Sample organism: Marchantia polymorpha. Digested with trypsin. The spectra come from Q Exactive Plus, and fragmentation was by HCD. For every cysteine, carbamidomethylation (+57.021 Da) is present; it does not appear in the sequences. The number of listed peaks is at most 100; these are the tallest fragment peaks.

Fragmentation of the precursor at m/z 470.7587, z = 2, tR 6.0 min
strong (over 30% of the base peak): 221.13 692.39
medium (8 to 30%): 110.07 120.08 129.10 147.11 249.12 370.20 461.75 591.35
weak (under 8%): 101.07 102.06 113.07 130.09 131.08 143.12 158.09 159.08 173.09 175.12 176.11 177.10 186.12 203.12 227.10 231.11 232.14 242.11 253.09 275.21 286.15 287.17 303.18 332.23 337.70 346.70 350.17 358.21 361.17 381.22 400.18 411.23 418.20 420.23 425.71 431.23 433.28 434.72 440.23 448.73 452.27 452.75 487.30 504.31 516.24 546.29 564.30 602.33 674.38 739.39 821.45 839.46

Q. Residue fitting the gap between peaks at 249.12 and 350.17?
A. The separation is 101.05, consistent with threonine (T) at residue mass 101.05.

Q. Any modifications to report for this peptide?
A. No modification to report.

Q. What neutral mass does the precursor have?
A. 939.503 Da, found by subtracting 1.00728 from the m/z and multiplying the difference by 2.

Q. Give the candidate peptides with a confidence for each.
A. {"TFTSATGKK": "near certain"}

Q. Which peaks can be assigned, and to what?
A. 120.08 = immonium F, 129.10 = y1-H2O, 130.09 = y1-NH3, 131.08 = int SA-CO, 147.11 = y1, 159.08 = int SA, 173.09 = int AT, 186.12 = int GK, 221.13 = a2, 231.11 = b2-H2O, 249.12 = b2, 275.21 = y2, 287.17 = y6-H2O(2+), 332.23 = y3, 337.70 = y7-H2O(2+), 346.70 = y7(2+), 350.17 = b3, 358.21 = int ATGK, 361.17 = int TSAT, 411.23 = y8-H2O(2+), 420.23 = y8(2+), 433.28 = y4, 461.75 = p-H2O(2+), 504.31 = y5, 591.35 = y6, 674.38 = y7-H2O, 692.39 = y7, 821.45 = y8-H2O, 839.46 = y8